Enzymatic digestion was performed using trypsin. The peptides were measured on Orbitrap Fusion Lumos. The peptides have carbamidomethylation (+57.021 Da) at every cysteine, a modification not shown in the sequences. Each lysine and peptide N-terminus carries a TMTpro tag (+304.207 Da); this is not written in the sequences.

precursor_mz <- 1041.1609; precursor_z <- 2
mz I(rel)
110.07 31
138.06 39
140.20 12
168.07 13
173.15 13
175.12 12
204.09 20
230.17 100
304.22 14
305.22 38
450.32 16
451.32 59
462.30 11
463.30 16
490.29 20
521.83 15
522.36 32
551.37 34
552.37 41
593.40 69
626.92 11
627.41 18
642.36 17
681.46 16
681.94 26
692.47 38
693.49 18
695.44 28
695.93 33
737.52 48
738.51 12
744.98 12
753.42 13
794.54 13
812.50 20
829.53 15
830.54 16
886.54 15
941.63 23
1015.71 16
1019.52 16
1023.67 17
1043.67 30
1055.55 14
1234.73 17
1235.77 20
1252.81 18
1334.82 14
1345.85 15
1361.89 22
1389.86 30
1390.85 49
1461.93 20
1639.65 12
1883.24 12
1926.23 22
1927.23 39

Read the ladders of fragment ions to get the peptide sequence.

The precursor, m/z 1041.1609 with charge state 2+, has neutral mass 2080.307 Da.

y ions in order from the C-terminus, measured from water plus a proton (19.018):
y1 451.32: +432.30 = K(+304.21)
y2 522.36: +71.04 = A
y3 593.40: +71.04 = A
y4 692.47: +99.07 = V
y5 829.53: +137.06 = H
Step from the final y ion to the whole peptide (MH+): 1251.78 = residues not identified by this step

b series, N-terminal end first, starting from the mass of a proton (1.007):
b1 737.52: +736.51 = K(+304.21) with the terminal +304.21
b2 794.54: +57.02 = G
b3 941.63: +147.09 = F
b? 1252.81: +311.18 = residues not identified by this step
b? 1389.86: +137.05 = H

Sequence with mass gaps: KGF[gap 311.18]HVAAK.

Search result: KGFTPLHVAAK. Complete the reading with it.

The gap of 311.18 is TPL, calculated 311.185.
Whole peptide: calculated 2080.298 Da, measured 2080.307.

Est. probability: 0.99
Assigned peaks:
- 593.40: y3
- 451.32: y1
- 737.52: b1
- 692.47: y4
- 305.22: tag ion
- 695.93: b7^2 isotope
- 522.36: y2
- 110.07: immonium H
- 1389.86: b7
- 695.44: b7^2
- 941.63: b3
- 1235.77: b6-17
- 812.50: y5-17
- 1252.81: b6
- 463.30: y6-17^2
- 830.54: y5 isotope
- 829.53: y5
- 794.54: b2
- 744.98: b8^2
- 626.92: b6^2